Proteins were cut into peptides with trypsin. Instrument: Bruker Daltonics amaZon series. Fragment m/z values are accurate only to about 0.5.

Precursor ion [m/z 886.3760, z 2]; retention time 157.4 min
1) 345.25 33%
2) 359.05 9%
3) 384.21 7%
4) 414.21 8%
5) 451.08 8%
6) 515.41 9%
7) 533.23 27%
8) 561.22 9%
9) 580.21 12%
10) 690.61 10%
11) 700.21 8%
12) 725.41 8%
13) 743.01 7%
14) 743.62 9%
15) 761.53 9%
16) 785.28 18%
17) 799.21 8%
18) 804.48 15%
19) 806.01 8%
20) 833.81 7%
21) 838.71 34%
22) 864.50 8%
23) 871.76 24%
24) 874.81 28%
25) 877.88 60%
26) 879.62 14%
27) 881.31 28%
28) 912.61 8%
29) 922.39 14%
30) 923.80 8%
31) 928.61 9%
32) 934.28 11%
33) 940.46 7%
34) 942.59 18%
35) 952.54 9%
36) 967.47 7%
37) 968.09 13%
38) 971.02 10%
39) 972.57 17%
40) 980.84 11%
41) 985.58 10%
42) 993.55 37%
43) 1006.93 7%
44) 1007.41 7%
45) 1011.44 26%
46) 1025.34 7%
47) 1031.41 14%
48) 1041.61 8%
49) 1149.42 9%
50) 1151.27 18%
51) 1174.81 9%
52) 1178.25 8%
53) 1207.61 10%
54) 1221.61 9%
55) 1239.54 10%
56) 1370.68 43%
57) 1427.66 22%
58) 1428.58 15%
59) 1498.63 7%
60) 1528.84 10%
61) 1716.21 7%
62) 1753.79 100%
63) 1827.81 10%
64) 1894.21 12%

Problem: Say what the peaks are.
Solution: 345.25 is y3; 533.23 is b4 or y5; 743.01 is y13^2+; 761.53 is y7; 922.39 is b7-18; 940.46 is b7; 993.55 is b8-18; 1011.44 is b8; 1221.61 is y11-18 or b10-18; 1239.54 is b10 or y11; 1370.68 is y12; 1427.66 is b12; 1428.58 is b12 13C

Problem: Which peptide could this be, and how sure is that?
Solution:
  TWNMEMFAEVMGTPK	99%

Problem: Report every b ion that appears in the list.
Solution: b7, b8 and b12.

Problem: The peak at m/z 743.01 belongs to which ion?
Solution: That's y13^2+ at m/z 743.01, in other words the last 13 residues (NMEMFAEVMGTPK), charge 2+.